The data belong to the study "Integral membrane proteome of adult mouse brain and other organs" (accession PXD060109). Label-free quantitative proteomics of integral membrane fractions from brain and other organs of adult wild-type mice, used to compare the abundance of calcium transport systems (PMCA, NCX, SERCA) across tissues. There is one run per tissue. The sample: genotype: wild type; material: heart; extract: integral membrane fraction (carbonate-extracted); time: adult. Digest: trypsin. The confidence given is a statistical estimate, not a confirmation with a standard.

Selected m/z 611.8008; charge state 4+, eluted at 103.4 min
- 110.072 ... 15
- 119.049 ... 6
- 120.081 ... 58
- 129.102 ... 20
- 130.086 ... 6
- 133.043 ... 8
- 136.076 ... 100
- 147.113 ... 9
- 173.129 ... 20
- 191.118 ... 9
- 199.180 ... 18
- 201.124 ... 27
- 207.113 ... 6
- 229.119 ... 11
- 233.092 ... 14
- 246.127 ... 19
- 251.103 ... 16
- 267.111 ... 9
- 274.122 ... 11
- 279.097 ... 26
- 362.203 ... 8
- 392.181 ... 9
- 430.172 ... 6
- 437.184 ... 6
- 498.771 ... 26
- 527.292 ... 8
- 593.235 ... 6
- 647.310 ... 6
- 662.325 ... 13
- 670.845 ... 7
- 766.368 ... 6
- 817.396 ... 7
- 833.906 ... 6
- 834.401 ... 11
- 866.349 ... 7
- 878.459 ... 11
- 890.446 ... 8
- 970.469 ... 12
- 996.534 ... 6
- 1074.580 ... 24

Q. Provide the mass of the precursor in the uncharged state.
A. 2443.174 Da [(m/z − 1.00728) × 4].

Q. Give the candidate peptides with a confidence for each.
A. YDLLC[Carbamidomethyl]LYYHEPVSSDKVSQK
Confidence in the match: 99%
Other contenders: none in contention

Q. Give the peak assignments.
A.
136.076,imm(Y)
201.124,int(DL-CO)
279.097,b2
1074.580,y10
129.102,y1-H2O
246.127,int(LC[Carbamidomethyl]-CO)
251.103,a2
110.072,imm(H)
662.325,y12-NH3++
970.469,y16++
229.119,int(DL)
274.122,int(LC[Carbamidomethyl])
878.459,y8
834.401,y14++ M+1
147.113,y1
267.111,int(HE)
392.181,b3
362.203,y3
890.446,y15++
133.043,imm(C(cam))
670.845,y12++
647.310,y16+++
833.906,y14++
437.184,int(C[Carbamidomethyl]LY)
430.172,int(YHE)
593.235,int(YYHE)
130.086,y1-NH3

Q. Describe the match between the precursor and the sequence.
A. The error is +0.5 ppm relative to the theoretical m/z of 611.8005.

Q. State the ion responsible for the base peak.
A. m/z 136.076 = imm(Y); the immonium ion of tyrosine.